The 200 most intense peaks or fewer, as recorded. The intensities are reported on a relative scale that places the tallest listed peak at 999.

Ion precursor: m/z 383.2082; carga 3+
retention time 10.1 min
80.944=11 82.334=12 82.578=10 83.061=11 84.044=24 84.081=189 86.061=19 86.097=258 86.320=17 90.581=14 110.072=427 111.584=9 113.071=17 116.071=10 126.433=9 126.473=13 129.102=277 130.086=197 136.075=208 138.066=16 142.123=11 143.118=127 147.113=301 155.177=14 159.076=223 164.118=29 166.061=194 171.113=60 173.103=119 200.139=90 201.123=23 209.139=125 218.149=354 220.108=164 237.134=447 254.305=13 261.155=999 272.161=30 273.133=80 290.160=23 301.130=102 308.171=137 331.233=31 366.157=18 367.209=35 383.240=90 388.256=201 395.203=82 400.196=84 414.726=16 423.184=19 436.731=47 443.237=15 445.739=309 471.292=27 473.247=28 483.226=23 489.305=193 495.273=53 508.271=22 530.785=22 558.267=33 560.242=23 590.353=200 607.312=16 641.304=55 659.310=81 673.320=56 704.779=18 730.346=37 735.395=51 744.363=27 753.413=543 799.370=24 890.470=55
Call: SAVHYTTGIAK (prob. 0.99)
Theoretical neutral mass: 1146.6033 Da | Precursor mass error: -0.5 ppm | Explained intensity: 73% | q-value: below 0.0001 | Taxon: Sordaria macrospora | Observed mass: 1146.603 Da
Annotated peaks: 753.413 [y(7)+] | 237.134 [int(VH)] | 110.072 [imm(H)] | 218.149 [y(2)+] | 445.739 [y(8)++] | 147.113 [y(1)+] | 129.102 [y(1)-H2O+] | 86.097 [imm(L/I)] | 159.076 [b(2)+] | 136.075 [imm(Y)] | 388.256 [y(4)+] | 590.353 [y(6)+] | 130.086 [y(1)-NH3+] | 489.305 [y(5)+] | 84.081 [imm(K-NH3)] | 308.171 [int(AVH)] | 143.118 [int(AV-CO)] | 209.139 [int(VH-CO)] | 301.130 [int(HY)] | 200.139 [y(2)-H2O+] | 400.196 [int(VHY)] | 395.203 [b(4)+] | 659.310 [b(6)+] | 273.133 [int(HY-CO)] | 171.113 [int(AV)] | 641.304 [b(6)-H2O+] | 890.470 [y(8)+] | 495.273 [y(9)++] | 735.395 [y(7)-H2O+] | 436.731 [y(8)-H2O++] | 367.209 [a(4)+] | 558.267 [b(5)+] | 331.233 [y(3)+] | 272.161 [int(TGI)] | 471.292 [y(5)-H2O+] | 799.370 [b(8)-H2O+] | 201.123 [y(2)-NH3+] | 423.184 [int(YTTG)]

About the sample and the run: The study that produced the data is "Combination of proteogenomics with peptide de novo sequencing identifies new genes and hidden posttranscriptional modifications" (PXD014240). Organism: Sordaria macrospora. Enzyme: trypsin.